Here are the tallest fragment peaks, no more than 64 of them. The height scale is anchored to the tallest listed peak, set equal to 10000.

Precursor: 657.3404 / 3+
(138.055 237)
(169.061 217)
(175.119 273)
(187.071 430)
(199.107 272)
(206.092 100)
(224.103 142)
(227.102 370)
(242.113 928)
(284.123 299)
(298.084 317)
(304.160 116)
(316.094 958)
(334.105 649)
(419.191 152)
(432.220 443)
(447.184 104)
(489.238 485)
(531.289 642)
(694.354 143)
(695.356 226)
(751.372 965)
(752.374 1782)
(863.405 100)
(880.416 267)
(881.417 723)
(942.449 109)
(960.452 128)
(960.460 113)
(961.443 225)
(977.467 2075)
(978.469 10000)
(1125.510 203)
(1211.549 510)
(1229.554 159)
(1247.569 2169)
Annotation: none
Match: no confident match
Measured neutral mass: 1968.999 Da

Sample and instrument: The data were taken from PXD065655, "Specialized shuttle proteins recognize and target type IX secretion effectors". Organism(s): Flavobacterium johnsoniae. Recorded for this sample: strain: CJ1827 (streptomycin-resistant derivative of ATCC 17061); material: cell lysate; medium: Casitone Yeast Extract (CYE); extract: anti-GFP co-immunoprecipitation after DSSO cross-linking. Protein cleavage by trypsin. Measured on Q Exactive Plus. These are deconvoluted peaks, so an ion of higher charge, the precursor included, can appear at its 1+ m/z.